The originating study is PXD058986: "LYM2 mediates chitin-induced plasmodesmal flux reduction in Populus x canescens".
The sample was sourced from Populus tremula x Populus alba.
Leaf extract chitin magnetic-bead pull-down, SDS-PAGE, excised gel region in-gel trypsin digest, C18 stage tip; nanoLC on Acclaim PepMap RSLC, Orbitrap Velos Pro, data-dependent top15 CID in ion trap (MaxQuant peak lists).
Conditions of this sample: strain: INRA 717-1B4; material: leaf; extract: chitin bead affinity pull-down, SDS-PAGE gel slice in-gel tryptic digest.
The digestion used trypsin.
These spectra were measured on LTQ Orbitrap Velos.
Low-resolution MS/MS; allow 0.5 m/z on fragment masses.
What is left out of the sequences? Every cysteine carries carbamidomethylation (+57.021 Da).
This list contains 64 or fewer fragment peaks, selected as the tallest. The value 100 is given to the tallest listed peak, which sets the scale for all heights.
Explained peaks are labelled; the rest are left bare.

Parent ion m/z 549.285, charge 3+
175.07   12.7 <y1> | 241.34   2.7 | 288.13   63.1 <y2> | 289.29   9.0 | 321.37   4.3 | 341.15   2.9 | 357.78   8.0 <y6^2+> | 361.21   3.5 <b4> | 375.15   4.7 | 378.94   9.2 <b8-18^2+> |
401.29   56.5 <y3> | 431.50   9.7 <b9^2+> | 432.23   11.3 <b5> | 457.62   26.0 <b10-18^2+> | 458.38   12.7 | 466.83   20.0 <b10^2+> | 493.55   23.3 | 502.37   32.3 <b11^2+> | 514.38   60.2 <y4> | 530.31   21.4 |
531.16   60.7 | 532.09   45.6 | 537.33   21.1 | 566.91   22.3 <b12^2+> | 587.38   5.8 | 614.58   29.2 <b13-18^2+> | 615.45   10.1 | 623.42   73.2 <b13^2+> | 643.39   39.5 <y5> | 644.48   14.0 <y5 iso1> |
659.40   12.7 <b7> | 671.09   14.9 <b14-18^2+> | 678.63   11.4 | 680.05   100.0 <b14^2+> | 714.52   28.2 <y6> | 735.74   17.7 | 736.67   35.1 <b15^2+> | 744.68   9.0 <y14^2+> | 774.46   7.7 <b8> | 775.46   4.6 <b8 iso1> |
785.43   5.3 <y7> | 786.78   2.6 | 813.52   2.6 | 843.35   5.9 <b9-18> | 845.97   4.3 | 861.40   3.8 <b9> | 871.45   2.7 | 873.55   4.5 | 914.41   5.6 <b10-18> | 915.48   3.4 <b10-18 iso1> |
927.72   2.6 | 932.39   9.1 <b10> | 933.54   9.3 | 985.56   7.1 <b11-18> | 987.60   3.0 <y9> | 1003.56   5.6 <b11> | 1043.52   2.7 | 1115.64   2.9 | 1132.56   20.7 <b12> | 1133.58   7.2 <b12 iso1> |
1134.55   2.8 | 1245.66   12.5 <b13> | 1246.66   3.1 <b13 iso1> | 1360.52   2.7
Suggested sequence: ASDSANLDSAAELLIR - almost certain, 99%
Formula: C68H116N20O27
Explained intensity: 73%
Cleavages seen: 12 of 15
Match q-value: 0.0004
Measured neutral mass: 1644.833 Da